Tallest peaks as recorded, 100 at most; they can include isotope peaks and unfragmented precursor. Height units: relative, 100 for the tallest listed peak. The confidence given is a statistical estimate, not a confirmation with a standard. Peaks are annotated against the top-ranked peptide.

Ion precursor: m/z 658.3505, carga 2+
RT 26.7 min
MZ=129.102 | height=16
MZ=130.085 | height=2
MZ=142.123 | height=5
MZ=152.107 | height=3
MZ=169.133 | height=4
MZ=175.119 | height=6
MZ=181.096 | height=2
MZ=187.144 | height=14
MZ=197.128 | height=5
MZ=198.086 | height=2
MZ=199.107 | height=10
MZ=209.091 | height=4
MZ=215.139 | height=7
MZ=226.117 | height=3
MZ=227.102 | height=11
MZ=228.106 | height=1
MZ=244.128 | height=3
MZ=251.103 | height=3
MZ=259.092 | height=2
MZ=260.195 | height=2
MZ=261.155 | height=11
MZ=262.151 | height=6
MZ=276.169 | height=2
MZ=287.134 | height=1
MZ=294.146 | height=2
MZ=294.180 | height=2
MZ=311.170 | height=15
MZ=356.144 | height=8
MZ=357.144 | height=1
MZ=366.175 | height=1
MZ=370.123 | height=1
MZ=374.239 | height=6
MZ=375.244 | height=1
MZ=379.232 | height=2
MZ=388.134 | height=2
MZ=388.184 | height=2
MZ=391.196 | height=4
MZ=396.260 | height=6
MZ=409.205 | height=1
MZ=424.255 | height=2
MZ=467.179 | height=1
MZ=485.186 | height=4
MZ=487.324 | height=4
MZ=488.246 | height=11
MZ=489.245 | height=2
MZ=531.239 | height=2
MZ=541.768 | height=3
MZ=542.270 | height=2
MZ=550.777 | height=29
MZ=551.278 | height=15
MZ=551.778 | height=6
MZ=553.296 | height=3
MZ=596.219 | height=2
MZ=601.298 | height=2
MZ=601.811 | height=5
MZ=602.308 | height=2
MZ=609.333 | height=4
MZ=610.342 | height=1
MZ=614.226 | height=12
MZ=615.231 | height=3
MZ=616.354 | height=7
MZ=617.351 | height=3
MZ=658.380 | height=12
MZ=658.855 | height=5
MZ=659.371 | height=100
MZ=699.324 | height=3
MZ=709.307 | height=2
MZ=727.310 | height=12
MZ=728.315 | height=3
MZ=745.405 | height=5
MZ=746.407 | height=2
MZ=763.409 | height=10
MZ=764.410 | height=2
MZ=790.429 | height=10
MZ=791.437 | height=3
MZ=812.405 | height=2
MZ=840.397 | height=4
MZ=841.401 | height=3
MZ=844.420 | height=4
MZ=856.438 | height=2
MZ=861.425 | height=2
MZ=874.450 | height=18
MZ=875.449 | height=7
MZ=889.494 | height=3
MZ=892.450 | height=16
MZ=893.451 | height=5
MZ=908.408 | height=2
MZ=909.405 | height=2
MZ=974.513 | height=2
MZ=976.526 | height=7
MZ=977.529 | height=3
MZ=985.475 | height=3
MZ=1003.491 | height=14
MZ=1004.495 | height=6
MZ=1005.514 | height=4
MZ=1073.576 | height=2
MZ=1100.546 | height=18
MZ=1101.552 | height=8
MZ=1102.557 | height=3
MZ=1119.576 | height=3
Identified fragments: 175.119 is y1, 262.151 is y2, 391.196 is y3, 488.246 is y4, 763.409 is y6, 892.450 is y7, 1119.576 is y9, 197.128 is b2, 311.170 is b3, 424.255 is b4, 553.296 is b5, 745.405 is y6-H2O, 874.450 is y7-H2O, 294.146 is b3-NH3, 169.133 is a2, 396.260 is a4, 489.245 is y4 13C, 746.407 is y6-H2O 13C, 764.410 is y6 13C, 875.449 is y7-H2O 13C, 893.451 is y7 13C
Call: [Delta:H(2)C(2)]-LGNIEFKPESR, probability 30%
Observed mass: 1314.686 Da
Further peaks fit a co-eluting peptide: LTPEEEEILNK, charge 2, m/z 657.84; its peaks: 215.139 is b2, 261.155 is y2, 374.239 is y3, 487.324 is y4, 699.324 is b6, 1003.491 is y8, 1100.546 is y9

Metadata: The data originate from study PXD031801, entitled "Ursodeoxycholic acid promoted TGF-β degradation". The specimen is from Mus musculus. Digested with trypsin. Which instrument and fragmentation? Orbitrap Fusion Lumos and HCD.